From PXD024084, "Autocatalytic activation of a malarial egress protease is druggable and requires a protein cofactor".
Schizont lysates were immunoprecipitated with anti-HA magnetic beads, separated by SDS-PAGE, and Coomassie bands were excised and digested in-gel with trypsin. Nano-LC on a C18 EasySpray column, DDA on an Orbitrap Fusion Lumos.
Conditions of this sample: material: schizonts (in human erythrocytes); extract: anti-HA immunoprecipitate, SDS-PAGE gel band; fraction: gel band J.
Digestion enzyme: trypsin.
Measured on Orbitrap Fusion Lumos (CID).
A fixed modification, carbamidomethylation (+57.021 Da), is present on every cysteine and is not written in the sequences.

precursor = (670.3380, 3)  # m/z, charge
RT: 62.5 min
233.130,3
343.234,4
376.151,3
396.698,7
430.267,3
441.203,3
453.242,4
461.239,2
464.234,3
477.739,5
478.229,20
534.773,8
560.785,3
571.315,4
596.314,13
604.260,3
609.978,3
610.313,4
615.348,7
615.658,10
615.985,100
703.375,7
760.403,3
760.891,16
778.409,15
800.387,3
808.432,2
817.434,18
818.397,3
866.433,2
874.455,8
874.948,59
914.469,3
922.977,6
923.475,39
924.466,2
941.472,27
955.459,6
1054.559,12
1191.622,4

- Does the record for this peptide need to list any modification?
  Yes. To be listed: deamidation on N5.

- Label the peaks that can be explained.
  y3 at 343.234, y4 at 430.267, y6 at 615.348, y7 at 778.409, y8 at 941.472, y9 at 1054.559, y10 at 1191.622, y10++ at 596.314, y12++ at 703.375, y13++ at 760.891, y14++ at 817.434, y15++ at 874.948, y16++ at 923.475, y16+++ at 615.985, b3 at 376.151, b5 at 604.260, b7 at 818.397, b8 at 955.459, b8++ at 478.229, b9++ at 534.773, y7-H2O at 760.403, y14-H2O++ at 808.432, y15-NH3++ at 866.433, y16-H2O++ at 914.469, b7-H2O at 800.387, a2 at 233.130

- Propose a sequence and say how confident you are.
  YPDIN(+0.98)TIHIYYNASPVK
Confidence: 0.99